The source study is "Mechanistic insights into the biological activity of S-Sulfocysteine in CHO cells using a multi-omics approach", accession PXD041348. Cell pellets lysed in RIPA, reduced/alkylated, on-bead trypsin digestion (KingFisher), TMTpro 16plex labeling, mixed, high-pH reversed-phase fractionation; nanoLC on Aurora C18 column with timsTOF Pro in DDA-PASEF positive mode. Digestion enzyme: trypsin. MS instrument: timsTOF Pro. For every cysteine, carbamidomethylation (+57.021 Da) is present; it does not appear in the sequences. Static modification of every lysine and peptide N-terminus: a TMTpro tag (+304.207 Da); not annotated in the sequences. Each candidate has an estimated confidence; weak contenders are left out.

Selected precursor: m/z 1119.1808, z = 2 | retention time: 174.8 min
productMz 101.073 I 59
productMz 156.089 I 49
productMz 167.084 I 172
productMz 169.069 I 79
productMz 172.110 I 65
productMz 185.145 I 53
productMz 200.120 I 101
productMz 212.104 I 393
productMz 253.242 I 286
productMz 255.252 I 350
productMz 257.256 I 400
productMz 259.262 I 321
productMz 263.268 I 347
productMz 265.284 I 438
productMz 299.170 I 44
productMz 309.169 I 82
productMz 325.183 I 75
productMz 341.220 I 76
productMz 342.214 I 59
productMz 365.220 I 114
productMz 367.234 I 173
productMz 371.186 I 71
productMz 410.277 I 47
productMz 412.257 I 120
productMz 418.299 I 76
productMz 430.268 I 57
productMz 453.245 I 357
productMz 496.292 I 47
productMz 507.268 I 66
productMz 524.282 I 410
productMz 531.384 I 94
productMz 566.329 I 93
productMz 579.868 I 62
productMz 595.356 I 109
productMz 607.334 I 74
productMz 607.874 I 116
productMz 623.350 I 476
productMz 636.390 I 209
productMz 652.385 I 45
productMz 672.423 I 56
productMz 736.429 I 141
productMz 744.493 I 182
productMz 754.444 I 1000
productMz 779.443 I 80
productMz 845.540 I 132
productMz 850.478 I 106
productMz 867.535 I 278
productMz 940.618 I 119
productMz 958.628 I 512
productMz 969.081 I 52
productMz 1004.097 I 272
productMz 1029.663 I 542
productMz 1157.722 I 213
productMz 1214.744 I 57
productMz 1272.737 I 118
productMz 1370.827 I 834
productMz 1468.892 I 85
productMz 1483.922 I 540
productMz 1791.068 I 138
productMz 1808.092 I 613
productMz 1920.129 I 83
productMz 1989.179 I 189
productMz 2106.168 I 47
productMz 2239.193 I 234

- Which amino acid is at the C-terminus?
  The residue is leucine or isoleucine (L/I).

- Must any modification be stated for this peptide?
  No, there is none to report.

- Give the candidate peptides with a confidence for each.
  LLGGVTIAQGGVLPNIQAVL (confidence 99%)

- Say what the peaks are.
  430.268 y4, 754.444 y7, 867.535 y8, 418.299 b1, 531.384 b2, 744.493 b5, 845.540 b6, 958.628 b7, 1029.663 b8, 1157.722 b9, 1214.744 b10, 1370.827 b12, 1483.922 b13, 1808.092 b16, 412.257 y4-H2O, 940.618 b7-H2O, 1791.068 b16-NH3, 1989.179 b18-H2O, 212.104 PN internal, 299.170 QAV internal, 367.234 GVLP internal, 453.245 PNIQ internal, 524.282 PNIQA internal, 623.350 PNIQAV internal

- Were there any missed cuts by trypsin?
  Zero missed sites.